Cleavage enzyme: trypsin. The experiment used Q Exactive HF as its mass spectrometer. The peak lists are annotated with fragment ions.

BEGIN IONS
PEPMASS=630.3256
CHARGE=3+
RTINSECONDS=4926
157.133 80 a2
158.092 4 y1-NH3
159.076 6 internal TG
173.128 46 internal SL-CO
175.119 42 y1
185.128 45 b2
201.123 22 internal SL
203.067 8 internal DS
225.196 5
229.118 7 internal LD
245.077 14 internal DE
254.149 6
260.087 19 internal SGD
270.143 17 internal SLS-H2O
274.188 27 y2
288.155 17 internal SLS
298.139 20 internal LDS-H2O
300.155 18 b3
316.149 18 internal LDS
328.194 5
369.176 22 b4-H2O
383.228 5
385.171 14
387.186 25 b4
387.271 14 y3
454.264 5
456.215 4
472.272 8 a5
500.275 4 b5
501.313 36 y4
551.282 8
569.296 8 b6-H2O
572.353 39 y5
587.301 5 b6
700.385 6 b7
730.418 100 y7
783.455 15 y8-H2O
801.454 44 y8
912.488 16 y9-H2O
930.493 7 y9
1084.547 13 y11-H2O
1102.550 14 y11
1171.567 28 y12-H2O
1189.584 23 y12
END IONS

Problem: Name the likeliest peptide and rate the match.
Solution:
1. ALDSLSLSGDEATGANIVR: 0.99

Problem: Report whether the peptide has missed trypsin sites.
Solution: Zero.

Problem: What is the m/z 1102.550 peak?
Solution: The ion y11 accounts for m/z 1102.550: the last 11 residues (GDEATGANIVR), charge 1+.

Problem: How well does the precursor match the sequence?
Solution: The expected m/z is 630.3252, making the error +0.6 ppm.